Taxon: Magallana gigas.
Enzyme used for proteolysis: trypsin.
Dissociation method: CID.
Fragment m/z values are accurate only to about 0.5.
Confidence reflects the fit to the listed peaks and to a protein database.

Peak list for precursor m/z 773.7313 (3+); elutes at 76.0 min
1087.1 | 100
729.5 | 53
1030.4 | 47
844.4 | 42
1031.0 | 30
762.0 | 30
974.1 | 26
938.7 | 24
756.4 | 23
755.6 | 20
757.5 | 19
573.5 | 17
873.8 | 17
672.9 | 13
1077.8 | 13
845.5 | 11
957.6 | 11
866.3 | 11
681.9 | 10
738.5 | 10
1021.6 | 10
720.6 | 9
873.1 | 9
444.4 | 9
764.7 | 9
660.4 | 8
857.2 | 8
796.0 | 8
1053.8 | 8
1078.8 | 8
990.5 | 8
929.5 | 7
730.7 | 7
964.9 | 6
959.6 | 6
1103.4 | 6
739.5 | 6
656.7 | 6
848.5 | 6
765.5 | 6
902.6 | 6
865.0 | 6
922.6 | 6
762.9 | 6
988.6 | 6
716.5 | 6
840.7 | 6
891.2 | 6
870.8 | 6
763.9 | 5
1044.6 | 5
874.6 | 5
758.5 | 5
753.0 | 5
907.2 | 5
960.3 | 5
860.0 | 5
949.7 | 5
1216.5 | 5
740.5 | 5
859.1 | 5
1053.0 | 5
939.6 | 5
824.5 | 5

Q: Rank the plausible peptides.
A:
  QEAFLANTDLGDSLDGVEALIK - 99%

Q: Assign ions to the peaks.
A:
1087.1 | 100 b(21)^2
729.5 | 53 y(7)
1030.4 | 47 b(20)^2
844.4 | 42 y(8)
1031.0 | 30 n/a
762.0 | 30 n/a
974.1 | 26 b(19)^2
938.7 | 24 b(18)^2
756.4 | 23 b(7)-H2O
755.6 | 20 n/a
757.5 | 19 n/a
573.5 | 17 y(5)
873.8 | 17 b(17)^2
672.9 | 13 b(13)-H2O^2
1077.8 | 13 n/a
845.5 | 11 y(8)+i
957.6 | 11 y(9)
866.3 | 11 y(17)^2
681.9 | 10 b(13)^2
738.5 | 10 b(14)^2
1021.6 | 10 b(20)-H2O^2
720.6 | 9 n/a
873.1 | 9 n/a
444.4 | 9 y(4)
764.7 | 9 n/a
660.4 | 8 b(6)
857.2 | 8 y(17)-H2O^2
796.0 | 8 b(15)^2
1053.8 | 8 n/a
1078.8 | 8 n/a
990.5 | 8 b(9)
929.5 | 7 b(18)-H2O^2
730.7 | 7 y(7)+i
964.9 | 6 n/a
959.6 | 6 n/a
1103.4 | 6 n/a
739.5 | 6 n/a
656.7 | 6 n/a
848.5 | 6 n/a
765.5 | 6 n/a
902.6 | 6 n/a
865.0 | 6 n/a
922.6 | 6 y(18)^2
762.9 | 6 n/a
988.6 | 6 n/a
716.5 | 6 n/a
840.7 | 6 n/a
891.2 | 6 n/a
870.8 | 6 n/a
763.9 | 5 n/a
1044.6 | 5 y(10)
874.6 | 5 n/a
758.5 | 5 n/a
753.0 | 5 n/a
907.2 | 5 n/a
960.3 | 5 n/a
860.0 | 5 n/a
949.7 | 5 n/a
1216.5 | 5 n/a
740.5 | 5 n/a
859.1 | 5 n/a
1053.0 | 5 n/a
939.6 | 5 n/a
824.5 | 5 b(16)^2

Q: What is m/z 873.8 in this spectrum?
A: m/z: 873.8 | Ion: b(17)^2 | Description: the first 17 residues (QEAFLANTDLGDSLDGV), charge 2+

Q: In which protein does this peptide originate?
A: Spectrin alpha chain (CGI_10025721, K1R401), residues 499 to 520.